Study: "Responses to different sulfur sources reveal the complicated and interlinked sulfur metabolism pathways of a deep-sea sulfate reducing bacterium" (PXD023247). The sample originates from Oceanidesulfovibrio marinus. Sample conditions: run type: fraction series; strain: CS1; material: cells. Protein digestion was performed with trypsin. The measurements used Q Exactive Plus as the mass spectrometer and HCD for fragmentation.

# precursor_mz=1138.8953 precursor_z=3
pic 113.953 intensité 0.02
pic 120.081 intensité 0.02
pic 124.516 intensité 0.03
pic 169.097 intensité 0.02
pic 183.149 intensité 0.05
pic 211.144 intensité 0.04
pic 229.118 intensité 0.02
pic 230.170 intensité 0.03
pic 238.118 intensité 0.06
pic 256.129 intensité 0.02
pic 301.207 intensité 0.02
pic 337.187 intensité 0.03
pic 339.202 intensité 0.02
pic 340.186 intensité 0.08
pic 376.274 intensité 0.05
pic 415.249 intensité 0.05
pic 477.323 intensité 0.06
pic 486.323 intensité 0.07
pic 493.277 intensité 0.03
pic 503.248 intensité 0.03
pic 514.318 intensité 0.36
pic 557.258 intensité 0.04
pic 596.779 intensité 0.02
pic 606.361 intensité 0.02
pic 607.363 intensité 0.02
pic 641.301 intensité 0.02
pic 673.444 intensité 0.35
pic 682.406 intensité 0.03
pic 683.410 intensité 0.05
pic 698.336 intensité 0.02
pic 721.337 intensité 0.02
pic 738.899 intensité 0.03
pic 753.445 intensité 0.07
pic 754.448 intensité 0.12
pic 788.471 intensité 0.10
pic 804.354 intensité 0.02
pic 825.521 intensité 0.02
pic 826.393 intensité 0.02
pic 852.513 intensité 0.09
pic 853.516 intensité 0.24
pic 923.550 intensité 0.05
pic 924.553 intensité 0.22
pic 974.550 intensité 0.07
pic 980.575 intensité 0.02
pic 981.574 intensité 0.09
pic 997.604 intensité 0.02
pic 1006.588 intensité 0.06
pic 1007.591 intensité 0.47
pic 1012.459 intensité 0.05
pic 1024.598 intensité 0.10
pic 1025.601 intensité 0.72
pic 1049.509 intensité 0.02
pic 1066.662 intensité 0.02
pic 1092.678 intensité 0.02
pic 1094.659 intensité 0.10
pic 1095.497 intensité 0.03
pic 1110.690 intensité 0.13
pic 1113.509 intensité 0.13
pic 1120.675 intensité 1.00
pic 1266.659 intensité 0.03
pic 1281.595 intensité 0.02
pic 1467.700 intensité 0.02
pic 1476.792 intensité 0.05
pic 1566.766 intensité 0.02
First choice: (tmt)-SAAM(ox)DSGFTPASVVEDQPIEYWDPVTK(tmt)
ID confidence: near certain, 99%
Also possible: nothing close
Mods: a TMT 6/10/11-plex tag on the N-terminus, oxidation on M4 and a TMT 6/10/11-plex tag on K27
Molecular formula: C147[13C]8H234N32[15N]2O50S
Calculated monoisotopic mass: 3413.6743 Da
Precursor mass error: -3.0 ppm
Share of listed intensity explained: 18%
Cleavages seen: 13 of 26
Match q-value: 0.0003
Protein match: Penicillin-binding protein 1A (DQK91_03505, A0A6P1ZJ69)
Position in protein: 535-561
Species: Oceanidesulfovibrio marinus
Precursor neutral mass: 3413.664 Da
Termini: one end was not made by the enzyme
Stretches of unproven order: S1-D5, S6-F8, P10-A11, S12-V13, E15-Q17, P18-I19, E20-Y21, P24-V25
Fragment matches: 120.081 (Imm-F), 230.170 (tag ion), 376.274 (y1), 477.323 (y2), 673.444 (y4), 721.337 (b5), 738.899 (y10^2), 788.471 (y5), 974.550 (y6), 1012.459 (b8), 1049.509 (b9-64), 1095.497 (b9-18), 1113.509 (b9), 1266.659 (y8), 1281.595 (b11), 1467.700 (b13), 1476.792 (y10), 1566.766 (b14)